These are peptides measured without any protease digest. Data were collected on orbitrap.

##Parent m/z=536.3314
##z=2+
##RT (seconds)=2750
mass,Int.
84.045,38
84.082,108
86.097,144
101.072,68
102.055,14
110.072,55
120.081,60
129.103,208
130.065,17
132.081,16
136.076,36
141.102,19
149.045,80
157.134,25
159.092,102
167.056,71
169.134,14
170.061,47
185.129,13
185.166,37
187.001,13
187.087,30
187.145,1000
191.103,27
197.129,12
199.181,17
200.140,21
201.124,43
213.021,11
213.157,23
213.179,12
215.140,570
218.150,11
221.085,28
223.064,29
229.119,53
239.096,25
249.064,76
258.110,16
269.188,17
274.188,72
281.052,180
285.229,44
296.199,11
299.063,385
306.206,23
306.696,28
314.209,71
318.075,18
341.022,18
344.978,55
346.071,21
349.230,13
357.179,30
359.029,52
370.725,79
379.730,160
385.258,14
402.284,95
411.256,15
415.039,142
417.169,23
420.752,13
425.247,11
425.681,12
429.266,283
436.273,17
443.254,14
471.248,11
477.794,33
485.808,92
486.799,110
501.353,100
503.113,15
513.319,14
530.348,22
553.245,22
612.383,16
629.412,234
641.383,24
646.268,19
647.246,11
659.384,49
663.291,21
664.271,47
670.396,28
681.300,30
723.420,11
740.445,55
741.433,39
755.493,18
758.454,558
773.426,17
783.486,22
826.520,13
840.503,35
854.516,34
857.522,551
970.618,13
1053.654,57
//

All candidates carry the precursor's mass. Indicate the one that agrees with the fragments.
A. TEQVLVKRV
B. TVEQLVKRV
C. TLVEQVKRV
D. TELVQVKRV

TLVEQVKRV, candidate C. Matches among the b and y ions: 6 for A, 8 for B, 14 for C and 8 for D.

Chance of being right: 99%
Marked peaks: 84.045 = imm. E-H2O, 84.082 = imm. K-NH3, 86.097 = imm. L/I, 101.072 = imm. Q, 102.055 = imm. E, 187.145 = a2, 197.129 = b2-H2O, 201.124 = VE-CO internal, 215.140 = b2, 229.119 = VE internal, 258.110 = EQ internal, 274.188 = y2, 296.199 = b3-H2O, 306.696 = y5-NH3^2+, 314.209 = b3, 357.179 = VEQ internal, 370.725 = y6-H2O^2+, 379.730 = y6^2+, 385.258 = y3-NH3, 402.284 = y3, 420.752 = y7-NH3^2+, 429.266 = y7^2+, 443.254 = b4, 477.794 = b8^2+, 485.808 = y8^2+, 501.353 = y4, 612.383 = y5-NH3, 629.412 = y5, 740.445 = y6-H2O, 741.433 = y6-NH3, 758.454 = y6, 840.503 = y7-NH3, 857.522 = y7, 970.618 = y8